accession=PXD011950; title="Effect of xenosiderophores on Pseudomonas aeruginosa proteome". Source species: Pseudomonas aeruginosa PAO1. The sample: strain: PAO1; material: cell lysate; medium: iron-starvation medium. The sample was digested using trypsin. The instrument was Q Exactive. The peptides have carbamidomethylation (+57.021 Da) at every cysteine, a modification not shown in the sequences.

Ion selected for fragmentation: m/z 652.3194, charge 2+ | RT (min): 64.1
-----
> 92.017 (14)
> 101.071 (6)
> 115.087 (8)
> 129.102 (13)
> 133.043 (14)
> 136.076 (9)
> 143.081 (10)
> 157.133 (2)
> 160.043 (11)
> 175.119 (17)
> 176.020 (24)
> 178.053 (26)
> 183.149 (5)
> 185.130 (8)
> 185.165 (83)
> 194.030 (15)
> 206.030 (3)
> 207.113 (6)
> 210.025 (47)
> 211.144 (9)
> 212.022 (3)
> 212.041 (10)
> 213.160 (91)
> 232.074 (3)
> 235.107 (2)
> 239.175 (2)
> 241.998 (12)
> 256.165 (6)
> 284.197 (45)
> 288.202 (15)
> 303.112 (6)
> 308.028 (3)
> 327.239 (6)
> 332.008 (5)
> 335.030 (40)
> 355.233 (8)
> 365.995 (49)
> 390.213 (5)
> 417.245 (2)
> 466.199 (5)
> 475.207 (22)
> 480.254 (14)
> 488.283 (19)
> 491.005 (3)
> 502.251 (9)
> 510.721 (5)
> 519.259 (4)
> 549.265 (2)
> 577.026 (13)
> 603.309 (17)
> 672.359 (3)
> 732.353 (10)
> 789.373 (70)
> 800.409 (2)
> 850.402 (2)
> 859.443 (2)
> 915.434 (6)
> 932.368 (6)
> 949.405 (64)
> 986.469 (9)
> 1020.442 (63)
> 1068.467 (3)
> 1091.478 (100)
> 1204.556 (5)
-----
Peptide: VLAACGEDAELR [99%]
PTMs: only the fixed ones | Calculated monoisotopic mass: 1302.6238 Da | Source protein: Sigma factor AlgU negative regulatory protein (mucA, P38107) | Residues: 26-37
Peak annotations:
115.087: AA-28 internal
133.043: C(cam) immonium
143.081: AA internal
157.133: LA-28 internal
175.119: y1
185.130: LA internal
185.165: a2
213.160: b2
232.074: AC internal
256.165: LAA internal
284.197: b3
288.202: y2
303.112: AAC internal
327.239: a4
355.233: b4
417.245: y3
466.199: y8-18^2
475.207: y8^2
488.283: y4
510.721: y9^2
603.309: y5
732.353: y6
789.373: y7
949.405: y8
1020.442: y9
1091.478: y10
1204.556: y11